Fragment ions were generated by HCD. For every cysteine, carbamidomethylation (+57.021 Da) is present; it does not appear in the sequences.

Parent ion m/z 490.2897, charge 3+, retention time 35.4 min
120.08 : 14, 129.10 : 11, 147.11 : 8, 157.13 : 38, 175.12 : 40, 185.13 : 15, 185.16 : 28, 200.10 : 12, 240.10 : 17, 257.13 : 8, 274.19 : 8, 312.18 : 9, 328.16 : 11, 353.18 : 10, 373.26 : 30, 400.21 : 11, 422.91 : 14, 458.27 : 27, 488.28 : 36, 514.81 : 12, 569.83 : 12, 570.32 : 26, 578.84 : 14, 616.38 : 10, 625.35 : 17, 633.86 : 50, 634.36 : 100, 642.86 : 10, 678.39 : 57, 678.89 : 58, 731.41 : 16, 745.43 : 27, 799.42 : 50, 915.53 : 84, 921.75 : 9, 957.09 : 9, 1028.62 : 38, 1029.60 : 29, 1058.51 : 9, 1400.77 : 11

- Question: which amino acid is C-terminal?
  The residue is arginine (R).

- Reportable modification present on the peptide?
  None.

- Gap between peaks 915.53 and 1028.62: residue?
  It works out to 113.09, which fits leucine or isoleucine (L/I) (residue mass 113.08).

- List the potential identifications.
  1) IAQQLGLEKDVVR	99%

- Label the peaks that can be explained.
  634.36 is y11-NH3²⁺; 915.53 is y8; 678.89 is y12²⁺ iso1; 678.39 is y12²⁺; 633.86 is y11-H2O²⁺; 175.12 is y1; 157.13 is a2; 1028.62 is y9; 488.28 is y4; 373.26 is y3; 458.27 is y8²⁺; 745.43 is y6; 570.32 is y10-NH3²⁺; 185.13 is b2; 578.84 is y10²⁺; 514.81 is y9²⁺; 569.83 is y10-H2O²⁺; 200.10 is internal AQ; 328.16 is internal AQQ; 642.86 is y11²⁺; 616.38 is y5; 257.13 is internal QQ; 274.19 is y2